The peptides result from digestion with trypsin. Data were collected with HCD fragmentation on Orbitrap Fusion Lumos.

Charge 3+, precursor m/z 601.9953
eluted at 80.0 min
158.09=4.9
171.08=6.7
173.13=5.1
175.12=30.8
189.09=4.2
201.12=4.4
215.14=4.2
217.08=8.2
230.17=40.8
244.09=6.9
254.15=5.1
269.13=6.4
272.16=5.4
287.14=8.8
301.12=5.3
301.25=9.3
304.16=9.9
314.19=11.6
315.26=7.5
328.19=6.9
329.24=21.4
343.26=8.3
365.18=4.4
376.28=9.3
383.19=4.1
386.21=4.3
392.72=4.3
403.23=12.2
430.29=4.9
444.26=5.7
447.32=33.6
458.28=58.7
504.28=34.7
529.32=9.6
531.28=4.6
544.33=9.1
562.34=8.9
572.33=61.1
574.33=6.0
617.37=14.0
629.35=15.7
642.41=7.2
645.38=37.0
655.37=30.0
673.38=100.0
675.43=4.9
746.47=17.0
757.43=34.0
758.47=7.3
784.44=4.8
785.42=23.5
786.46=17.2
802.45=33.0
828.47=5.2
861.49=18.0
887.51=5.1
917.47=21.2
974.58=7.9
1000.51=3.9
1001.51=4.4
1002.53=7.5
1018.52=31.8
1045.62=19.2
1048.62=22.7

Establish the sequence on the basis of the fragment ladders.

The precursor ion at m/z 601.9953 carries charge 3+, so its neutral mass is 1802.964 Da.

y ions, from the C-terminus, starting at water plus a proton (19.018):
y1 175.12: +156.10 = R
y2 304.16: +129.04 = E
y3 403.23: +99.07 = V
y4 504.28: +101.05 = T
y5 617.37: +113.09 = L/I
y7 802.45: +185.08 = maybe A + N, or G + Q; order not shown
y8 917.47: +115.02 = D
y9 1018.52: +101.05 = T
Intact peptide (MH+) less the final y ion: 785.45 = an unread stretch

The b series is read from the N-terminus and starts from a proton (1.007):
b1 329.24: +328.23 = V with the terminal +229.16
b2 458.28: +129.04 = E
b3 572.33: +114.05 = N
b4 673.38: +101.05 = T
b5 786.46: +113.08 = L/I
b6 887.51: +101.05 = T
b7 1002.53: +115.02 = D

Result: [+229.1629]-VENTLTD{185.08}LTVER, incomplete where a mass is shown. Any L could be I.

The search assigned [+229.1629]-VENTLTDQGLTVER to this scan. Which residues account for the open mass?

Gap 185.08 -> QG (185.080)
Total: 1802.958 Da calculated, 1802.964 Da from the precursor.

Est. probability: 0.99
Peaks accounted for:
158.09 y1-NH3+
173.13 internal-TV-CO
175.12 y1+
189.09 internal-TD-CO
201.12 internal-TV
215.14 internal-TL
217.08 internal-TD
230.17 whole tag
244.09 internal-EN
254.15 internal-GLT-H2O
272.16 internal-GLT
287.14 y2-NH3+
301.12 internal-DQG
301.25 a1+
304.16 y2+
329.24 b1+
386.21 y3-NH3+
392.72 y7-H2O++
403.23 y3+
430.29 a2+
458.28 b2+
504.28 y4+
544.33 a3+
572.33 b3+
617.37 y5+
645.38 a4+
655.37 b4-H2O+
673.38 b4+
758.47 a5+
784.44 y7-H2O+
785.42 y7-NH3+
786.46 b5+
802.45 y7+
887.51 b6+
917.47 y8+
1000.51 y9-H2O+
1001.51 y9-H2O+ isotope
1002.53 b7+
1018.52 y9+
Likely co-fragmented peptide: [+229.1629]-IDALDAK[+229.1629] (2+, m/z 602.37): y1+ 376.28, y2+ 447.32, b3+ 529.32, y3+ 562.34, b4+ 642.41, y4+ 675.43, y5+ 746.47, b5+ 757.43, b6+ 828.47, y6+ 861.49